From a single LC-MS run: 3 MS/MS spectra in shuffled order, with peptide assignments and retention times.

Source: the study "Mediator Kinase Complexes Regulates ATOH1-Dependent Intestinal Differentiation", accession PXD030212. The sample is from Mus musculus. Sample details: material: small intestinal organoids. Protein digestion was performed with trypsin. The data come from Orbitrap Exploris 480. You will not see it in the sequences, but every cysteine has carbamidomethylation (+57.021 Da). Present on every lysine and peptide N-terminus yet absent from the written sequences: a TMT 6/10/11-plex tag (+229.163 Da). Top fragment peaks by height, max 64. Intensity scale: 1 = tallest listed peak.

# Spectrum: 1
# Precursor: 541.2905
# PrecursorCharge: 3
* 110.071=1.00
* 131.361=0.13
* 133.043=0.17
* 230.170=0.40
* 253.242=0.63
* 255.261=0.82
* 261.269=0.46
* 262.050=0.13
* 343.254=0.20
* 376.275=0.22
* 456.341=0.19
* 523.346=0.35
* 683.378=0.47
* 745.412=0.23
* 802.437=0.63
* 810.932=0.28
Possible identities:
1. IICEGHCFK (high)
Peak annotations: y1 376.275 | y2 523.346 | y3 683.378 | b1 343.254 | b2 456.341 | b4 745.412 | b5 802.437 | Imm-H 110.071 | Imm-C(cam) 133.043 | tag ion 230.170
RT (min): 60.9

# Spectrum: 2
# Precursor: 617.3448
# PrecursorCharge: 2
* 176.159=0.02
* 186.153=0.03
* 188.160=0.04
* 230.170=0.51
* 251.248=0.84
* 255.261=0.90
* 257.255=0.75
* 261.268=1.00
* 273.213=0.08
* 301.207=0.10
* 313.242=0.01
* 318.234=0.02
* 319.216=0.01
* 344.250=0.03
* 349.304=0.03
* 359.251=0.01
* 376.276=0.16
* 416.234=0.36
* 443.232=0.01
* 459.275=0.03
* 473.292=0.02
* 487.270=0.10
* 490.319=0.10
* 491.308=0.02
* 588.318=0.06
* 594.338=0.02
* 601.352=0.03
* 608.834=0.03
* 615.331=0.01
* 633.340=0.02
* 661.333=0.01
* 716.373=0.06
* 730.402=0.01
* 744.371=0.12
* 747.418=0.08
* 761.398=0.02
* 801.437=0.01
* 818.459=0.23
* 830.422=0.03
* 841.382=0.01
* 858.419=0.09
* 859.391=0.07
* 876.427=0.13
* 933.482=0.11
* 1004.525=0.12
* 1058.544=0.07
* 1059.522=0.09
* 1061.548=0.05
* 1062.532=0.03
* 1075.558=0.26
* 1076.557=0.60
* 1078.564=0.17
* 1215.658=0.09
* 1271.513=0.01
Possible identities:
1. ADAQQ(+0.98)NK (high)
Peak annotations: y1 376.276 | y2 490.319 | y4 747.418 | y5 818.459 | y6 933.482 | b1 301.207 | b2 416.234 | b3 487.270 | b4 615.331 | b5 744.371 | b6 858.419 | y1-NH3 359.251 | y2-NH3 473.292 | y3-H2O 601.352 | y5-NH3 801.437 | b6-NH3 841.382 | a1 273.213 | a3 459.275 | a5 716.373 | a6 830.422 | precursor-NH3^2+ 608.834 | tag ion 230.170
RT (min): 31.2

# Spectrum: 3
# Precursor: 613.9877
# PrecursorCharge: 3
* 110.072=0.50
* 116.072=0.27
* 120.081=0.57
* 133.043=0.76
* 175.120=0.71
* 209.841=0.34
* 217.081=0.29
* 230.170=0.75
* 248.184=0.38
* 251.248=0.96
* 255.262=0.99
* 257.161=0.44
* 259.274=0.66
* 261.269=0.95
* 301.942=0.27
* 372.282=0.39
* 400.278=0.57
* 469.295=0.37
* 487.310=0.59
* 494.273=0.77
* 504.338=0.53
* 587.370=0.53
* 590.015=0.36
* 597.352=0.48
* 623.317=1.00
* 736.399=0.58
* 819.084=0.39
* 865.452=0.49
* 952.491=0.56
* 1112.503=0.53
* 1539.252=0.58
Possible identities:
1. GLSQLCSELEGYVR (high)
Peak annotations: y1 175.120 | y4 494.273 | y5 623.317 | y6 736.399 | y7 865.452 | y9 1112.503 | b2 400.278 | b3 487.310 | y2-NH3 257.161 | b3-H2O 469.295 | b4-H2O 597.352 | a2 372.282 | internal-SE 217.081 | Imm-C(cam) 133.043 | tag ion 230.170
RT (min): 114.1